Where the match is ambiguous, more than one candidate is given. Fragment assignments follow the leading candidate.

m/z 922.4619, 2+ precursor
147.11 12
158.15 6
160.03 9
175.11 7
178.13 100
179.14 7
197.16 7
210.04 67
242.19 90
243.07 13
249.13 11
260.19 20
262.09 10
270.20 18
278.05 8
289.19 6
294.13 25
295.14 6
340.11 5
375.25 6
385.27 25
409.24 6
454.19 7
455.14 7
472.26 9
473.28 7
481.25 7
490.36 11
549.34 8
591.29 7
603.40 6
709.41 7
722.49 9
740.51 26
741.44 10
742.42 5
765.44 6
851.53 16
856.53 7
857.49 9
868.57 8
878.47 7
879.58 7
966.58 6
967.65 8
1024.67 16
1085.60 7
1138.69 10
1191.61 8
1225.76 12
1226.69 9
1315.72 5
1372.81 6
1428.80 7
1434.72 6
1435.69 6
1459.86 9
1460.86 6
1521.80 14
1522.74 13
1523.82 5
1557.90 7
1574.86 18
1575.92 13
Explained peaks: 147.11 = y1, 242.19 = a2, 260.19 = y2, 270.20 = b2, 375.25 = y3, 385.27 = b3, 454.19 = b4-18, 472.26 = b4, 490.36 = y4, 591.29 = a5, 603.40 = y5, 722.49 = y6-18, 740.51 = y6, 741.44 = y6+i, 851.53 = y7-17, 868.57 = y7, 967.65 = y8, 1024.67 = y9, 1138.69 = y10, 1225.76 = y11, 1226.69 = y11+i, 1372.81 = y12, 1459.86 = y13, 1460.86 = y13+i, 1557.90 = y14-17, 1574.86 = y14, 1575.92 = y14+i
Sequence: [Carbamidomethyl]-VLDSFSNGVQHLDDLK, probability 75%

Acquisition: The enzyme used for digestion was trypsin. MS2 fragmentation method: HCD. The fragment scans are low resolution (about ±0.5 m/z).